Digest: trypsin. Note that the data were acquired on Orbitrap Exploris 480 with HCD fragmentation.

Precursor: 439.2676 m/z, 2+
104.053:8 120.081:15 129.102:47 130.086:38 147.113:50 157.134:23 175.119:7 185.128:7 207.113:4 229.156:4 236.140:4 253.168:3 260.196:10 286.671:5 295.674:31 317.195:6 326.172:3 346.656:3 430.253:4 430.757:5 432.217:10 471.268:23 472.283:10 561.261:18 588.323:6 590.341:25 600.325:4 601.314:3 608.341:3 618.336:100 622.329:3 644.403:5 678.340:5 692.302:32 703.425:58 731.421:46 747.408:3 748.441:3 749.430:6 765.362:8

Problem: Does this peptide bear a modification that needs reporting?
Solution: Nope.

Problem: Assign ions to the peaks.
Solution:
- b5, 618.336
- a6, 703.425
- y1, 147.113
- y1-H2O, 129.102
- b6, 731.421
- y1-NH3, 130.086
- a5, 590.341
- b4, 471.268
- imm(F), 120.081
- y2, 260.196
- precursor-NH3++, 430.757
- b5-H2O, 600.325
- b4++, 236.140
- b5-NH3, 601.314
- b2-NH3, 253.168
- y5, 608.341

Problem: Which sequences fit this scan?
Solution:
#1 IRNSFIK	probable

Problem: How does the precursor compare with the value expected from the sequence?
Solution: A theoretical m/z of 439.2663 puts the error at +2.9 ppm.

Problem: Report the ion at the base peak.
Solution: You are looking at b5 at m/z 618.336, which corresponds to the first 5 residues (IRNSF), charge 1+.